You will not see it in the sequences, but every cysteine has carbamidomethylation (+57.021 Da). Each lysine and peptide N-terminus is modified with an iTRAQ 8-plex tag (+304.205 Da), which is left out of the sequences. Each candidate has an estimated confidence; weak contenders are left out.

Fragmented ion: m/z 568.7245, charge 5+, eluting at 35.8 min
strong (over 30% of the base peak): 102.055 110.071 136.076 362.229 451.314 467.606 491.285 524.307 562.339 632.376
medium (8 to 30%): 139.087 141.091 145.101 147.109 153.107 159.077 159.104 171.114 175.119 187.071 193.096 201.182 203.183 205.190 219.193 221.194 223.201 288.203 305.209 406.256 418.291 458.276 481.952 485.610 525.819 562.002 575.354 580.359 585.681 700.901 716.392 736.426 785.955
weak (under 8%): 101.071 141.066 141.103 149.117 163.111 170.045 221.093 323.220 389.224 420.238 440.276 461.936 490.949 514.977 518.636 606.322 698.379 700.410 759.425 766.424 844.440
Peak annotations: 451.31 (y1+), 580.36 (y2+), 766.42 (y4+), 406.26 (b1+), 525.82 (b4++), 575.35 (b5++), 632.38 (b6++), 700.90 (b7++), 467.61 (b7+++), 736.43 (b8++), 491.29 (b8+++), 785.96 (b9++), 524.31 (b9+++), 562.00 (b10+++), 585.68 (b11+++), 562.34 (y2-H2O+), 159.08 (internal-GE-CO), 187.07 (internal-GE), 193.10 (internal-GY-CO), 221.09 (internal-GY), 102.06 (Imm-E), 110.07 (Imm-H), 136.08 (Imm-Y), 305.21 (tag ion)
Likeliest peptide: TPDKVNHAVLAVGYGEEK, probability 0.99
Mods: only the fixed ones; Calculated mass: 2838.6008 Da; Mass error: -5.2 ppm; Share of listed intensity explained: 62%; Bond coverage: 12 of 17; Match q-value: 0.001; Observed mass: 2838.586 Da

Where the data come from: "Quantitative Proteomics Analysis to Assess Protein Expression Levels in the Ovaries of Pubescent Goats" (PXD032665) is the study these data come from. Source organism: Capra hircus. Experimental condition: strain: Anhui white goat; material: ovary; itraq mix: prepubertal and pubertal ovaries. enzyme=trypsin. What were the spectra measured on? Q Exactive HF.